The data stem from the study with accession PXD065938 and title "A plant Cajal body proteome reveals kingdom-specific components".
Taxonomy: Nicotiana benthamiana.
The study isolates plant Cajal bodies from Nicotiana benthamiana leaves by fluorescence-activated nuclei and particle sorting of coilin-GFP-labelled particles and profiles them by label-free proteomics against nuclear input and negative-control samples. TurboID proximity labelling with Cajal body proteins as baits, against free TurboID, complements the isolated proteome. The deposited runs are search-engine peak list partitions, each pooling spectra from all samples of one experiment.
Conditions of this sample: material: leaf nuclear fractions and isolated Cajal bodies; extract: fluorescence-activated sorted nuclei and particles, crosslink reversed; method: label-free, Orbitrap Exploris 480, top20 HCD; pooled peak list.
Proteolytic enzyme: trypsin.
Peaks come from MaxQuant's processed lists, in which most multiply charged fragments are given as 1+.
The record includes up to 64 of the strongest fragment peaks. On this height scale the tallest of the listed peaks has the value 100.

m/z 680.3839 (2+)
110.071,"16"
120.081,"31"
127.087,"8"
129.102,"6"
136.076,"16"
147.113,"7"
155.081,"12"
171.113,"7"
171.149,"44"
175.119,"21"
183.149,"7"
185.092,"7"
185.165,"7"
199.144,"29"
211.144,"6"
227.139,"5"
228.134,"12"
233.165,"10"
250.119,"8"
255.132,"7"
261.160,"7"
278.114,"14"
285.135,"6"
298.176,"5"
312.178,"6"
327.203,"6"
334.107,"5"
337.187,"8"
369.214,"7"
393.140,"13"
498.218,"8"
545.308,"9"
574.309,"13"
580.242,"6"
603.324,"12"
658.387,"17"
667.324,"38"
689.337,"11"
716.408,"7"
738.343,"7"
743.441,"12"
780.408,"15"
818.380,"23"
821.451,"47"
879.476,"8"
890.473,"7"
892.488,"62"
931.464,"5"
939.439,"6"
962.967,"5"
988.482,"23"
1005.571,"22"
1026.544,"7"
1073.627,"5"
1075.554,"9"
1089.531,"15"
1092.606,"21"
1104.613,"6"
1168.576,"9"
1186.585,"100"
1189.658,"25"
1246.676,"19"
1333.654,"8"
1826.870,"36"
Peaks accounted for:
- y1, 175.119
- y4, 545.308
- y5, 658.387
- y6, 821.451
- y7, 892.488
- y8, 1005.571
- y9, 1092.606
- y10, 1189.658
- y11, 1246.676
- b2, 171.113
- b4-H2O, 337.187
- internal PSL, 298.176
- internal PSLA, 369.214
- Imm-Y, 136.076
Candidate peptides:
- IGPSLAYLEQIR | 99%
Modifications: none | Chemical formula: C62H102N16O18 | Monoisotopic mass: 1358.7558 Da | Error: -1.9 ppm | Neutral mass: 1358.753 Da | Order not fixed by the main ion series: E9-I11